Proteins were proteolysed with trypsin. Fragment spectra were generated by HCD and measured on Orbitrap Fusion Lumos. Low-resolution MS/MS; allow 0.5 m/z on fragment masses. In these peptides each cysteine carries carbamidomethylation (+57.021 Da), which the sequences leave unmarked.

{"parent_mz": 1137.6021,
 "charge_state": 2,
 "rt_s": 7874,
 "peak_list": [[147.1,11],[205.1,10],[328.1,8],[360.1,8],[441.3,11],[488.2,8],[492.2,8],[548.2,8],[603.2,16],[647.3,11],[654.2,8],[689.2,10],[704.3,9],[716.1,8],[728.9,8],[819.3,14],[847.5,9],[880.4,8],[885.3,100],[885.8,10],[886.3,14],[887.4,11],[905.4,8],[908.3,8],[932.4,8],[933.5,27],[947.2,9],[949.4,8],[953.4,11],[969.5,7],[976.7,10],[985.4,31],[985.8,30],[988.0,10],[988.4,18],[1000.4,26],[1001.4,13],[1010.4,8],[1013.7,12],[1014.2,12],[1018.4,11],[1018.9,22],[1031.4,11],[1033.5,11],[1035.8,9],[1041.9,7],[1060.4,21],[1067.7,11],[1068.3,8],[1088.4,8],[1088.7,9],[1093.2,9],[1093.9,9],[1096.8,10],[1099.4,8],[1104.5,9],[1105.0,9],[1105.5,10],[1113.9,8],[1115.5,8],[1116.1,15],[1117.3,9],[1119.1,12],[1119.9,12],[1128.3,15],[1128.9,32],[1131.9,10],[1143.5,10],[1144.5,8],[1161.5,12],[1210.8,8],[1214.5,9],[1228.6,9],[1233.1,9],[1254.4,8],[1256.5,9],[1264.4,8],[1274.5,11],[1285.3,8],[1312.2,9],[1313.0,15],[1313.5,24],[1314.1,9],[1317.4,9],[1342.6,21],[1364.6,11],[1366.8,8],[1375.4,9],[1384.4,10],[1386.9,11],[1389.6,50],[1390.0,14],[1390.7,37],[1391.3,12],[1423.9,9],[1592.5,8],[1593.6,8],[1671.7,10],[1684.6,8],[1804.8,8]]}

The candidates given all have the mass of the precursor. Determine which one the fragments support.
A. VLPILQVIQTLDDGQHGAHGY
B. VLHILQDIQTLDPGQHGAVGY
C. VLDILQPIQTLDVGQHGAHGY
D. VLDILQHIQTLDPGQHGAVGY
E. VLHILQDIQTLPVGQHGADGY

The answer is D.

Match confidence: 99%
Peak identities:
603.2 → y6
885.3 → y9
1000.4 → y10
1214.5 → y12
1342.6 → y13
1592.5 → y15
1031.4 → y19(2+)
328.1 → b3
441.3 → b4
819.3 → b7
932.4 → b8
1060.4 → b9
1161.5 → b10
1274.5 → b11
1389.6 → b12
1671.7 → b15
905.4 → b16(2+)
933.5 → b17(2+)
548.2 → y11-18(2+)
908.3 → y17-18(2+)
1143.5 → b10-18
1256.5 → b11-18
1128.9 → precursor-18(2+)
1001.4 → y10 isotope
1593.6 → y15 isotope